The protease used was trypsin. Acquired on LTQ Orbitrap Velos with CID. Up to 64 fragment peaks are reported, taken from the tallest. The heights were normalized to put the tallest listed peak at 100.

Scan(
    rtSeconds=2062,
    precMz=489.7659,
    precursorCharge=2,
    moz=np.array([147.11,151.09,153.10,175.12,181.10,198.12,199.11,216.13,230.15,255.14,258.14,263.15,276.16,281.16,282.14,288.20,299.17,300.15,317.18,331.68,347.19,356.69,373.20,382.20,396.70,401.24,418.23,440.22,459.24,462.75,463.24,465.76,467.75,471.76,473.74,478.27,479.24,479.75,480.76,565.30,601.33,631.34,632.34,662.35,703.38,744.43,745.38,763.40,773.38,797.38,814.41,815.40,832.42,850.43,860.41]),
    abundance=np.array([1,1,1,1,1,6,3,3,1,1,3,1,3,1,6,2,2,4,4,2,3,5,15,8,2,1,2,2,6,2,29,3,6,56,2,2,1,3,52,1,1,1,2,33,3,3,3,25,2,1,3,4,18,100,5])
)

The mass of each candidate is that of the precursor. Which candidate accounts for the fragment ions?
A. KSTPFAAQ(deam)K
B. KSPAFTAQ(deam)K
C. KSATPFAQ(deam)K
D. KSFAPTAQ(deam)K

Option A. b and y ions matched in the spectrum: 15 for A, 10 for B, 10 for C and 10 for D.

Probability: 0.99
Annotation: y1 147.11 | b2-H2O 198.12 | b2-NH3 199.11 | b2 216.13 | y2-H2O 258.14 | y2 276.16 | b3-H2O 299.17 | b3-NH3 300.15 | b3 317.18 | y6²⁺ 331.68 | y3 347.19 | y7-H2O²⁺ 373.20 | y7²⁺ 382.20 | y4 418.23 | p-H2O²⁺ 480.76 | y5 565.30 | b6 632.34 | y6 662.35 | b7 703.38 | y7-H2O 745.38 | y7 763.40 | b8-H2O 814.41 | b8-NH3 815.40 | b8 832.42 | y8 850.43